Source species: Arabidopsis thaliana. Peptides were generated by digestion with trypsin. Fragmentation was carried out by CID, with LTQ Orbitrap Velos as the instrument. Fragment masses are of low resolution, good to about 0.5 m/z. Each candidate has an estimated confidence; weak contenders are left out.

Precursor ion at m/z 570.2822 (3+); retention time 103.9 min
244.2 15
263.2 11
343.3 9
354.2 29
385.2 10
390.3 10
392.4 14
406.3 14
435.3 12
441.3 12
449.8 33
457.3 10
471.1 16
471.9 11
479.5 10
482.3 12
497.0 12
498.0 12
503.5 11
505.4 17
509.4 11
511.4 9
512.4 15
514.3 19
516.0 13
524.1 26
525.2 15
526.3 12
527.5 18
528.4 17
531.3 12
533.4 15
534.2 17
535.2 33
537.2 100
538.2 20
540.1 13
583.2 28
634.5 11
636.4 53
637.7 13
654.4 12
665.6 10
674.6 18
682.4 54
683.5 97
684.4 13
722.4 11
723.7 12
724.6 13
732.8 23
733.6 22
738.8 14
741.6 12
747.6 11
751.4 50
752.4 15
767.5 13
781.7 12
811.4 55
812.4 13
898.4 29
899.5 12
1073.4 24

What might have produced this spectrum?
NHIFAVEFDVFQDK
How sure: 98%
Not ruled out: nothing close

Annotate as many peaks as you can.
y3 at 390.3; b7 2+ at 406.3; y7 2+ at 449.8; y8 2+ at 514.3; y4 at 537.2; y4 M+1 at 538.2; b5 at 583.2; y5 at 636.4; b6 at 682.4; b12 2+ at 724.6; y6 at 751.4; y6 M+1 at 752.4; b7 at 811.4; b7 M+1 at 812.4; y7 at 898.4; y7 M+1 at 899.5; b9 at 1073.4

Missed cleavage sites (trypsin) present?
No, none.

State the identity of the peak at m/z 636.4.
The peak at m/z 636.4 comes from y5, that is, the last 5 residues (VFQDK), charge 1+.